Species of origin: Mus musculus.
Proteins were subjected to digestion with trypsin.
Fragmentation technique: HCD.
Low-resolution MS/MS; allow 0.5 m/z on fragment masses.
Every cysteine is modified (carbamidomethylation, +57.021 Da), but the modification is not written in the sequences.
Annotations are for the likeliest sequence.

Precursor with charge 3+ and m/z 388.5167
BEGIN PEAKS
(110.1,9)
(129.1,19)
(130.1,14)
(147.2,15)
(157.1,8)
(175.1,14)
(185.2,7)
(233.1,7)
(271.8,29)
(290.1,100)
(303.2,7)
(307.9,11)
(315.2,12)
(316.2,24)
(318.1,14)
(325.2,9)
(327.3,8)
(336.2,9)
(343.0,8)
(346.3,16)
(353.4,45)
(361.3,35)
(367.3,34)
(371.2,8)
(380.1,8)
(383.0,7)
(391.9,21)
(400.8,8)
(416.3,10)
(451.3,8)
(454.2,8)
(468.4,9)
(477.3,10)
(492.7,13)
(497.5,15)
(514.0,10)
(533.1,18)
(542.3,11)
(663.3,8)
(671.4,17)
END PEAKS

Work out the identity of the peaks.
147.2 [y1+], 315.2 [y3+], 542.3 [y5+], 271.8 [y5++], 671.4 [y6+], 400.8 [y7++], 451.3 [y8++], 129.1 [y1-H2O+], 454.2 [y4-NH3+], 327.3 [y6-H2O++], 391.9 [y7-H2O++], 416.3 [b7-H2O++], 336.2 [y6++ or a3+]

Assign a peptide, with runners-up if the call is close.
M(ox)DTEEARPAK
ID confidence: confident, 99%

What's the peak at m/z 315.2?
At m/z 315.2 the ion is y3+, which denotes the last 3 residues (PAK), charge 1+.

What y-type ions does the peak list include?
y1, y3, y5, y6, y7 and y8.